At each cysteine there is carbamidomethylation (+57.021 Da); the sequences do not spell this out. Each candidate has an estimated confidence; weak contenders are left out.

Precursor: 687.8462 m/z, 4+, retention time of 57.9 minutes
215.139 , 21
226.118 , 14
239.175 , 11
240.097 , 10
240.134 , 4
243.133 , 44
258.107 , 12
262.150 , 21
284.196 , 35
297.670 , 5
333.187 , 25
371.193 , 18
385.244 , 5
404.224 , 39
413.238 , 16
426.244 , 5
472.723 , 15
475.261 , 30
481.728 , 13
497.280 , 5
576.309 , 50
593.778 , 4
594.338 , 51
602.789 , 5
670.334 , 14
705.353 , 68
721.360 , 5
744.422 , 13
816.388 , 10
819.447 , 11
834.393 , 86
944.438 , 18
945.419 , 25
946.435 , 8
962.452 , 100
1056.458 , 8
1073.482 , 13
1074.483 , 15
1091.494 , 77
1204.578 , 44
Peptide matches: unidentified
Seems to contain ions of: AVLEQEETAAASR [z=2] - y2 262.150, b3 284.196, y3 333.187, y4 404.224, b4 413.238, y5 475.261, y6 576.309, y7 705.353, y8 834.393, y9 962.452, y10 1091.494, y11 1204.578

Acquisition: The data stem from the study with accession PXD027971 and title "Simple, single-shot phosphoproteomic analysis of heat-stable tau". The study's record names Macaca mulatta and Rattus norvegicus. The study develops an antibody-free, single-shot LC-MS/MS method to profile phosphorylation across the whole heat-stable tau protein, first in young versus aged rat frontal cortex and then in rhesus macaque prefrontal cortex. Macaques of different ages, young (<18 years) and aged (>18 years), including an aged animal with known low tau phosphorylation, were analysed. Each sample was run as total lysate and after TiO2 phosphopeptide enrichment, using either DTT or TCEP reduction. Experimental condition: material: dorsolateral prefrontal cortex; time: 15.5 years of age; age group: young; extract: heat-stable fraction, total lysate (unenriched). Proteins were cut into peptides with trypsin. The spectra were recorded on Q Exactive.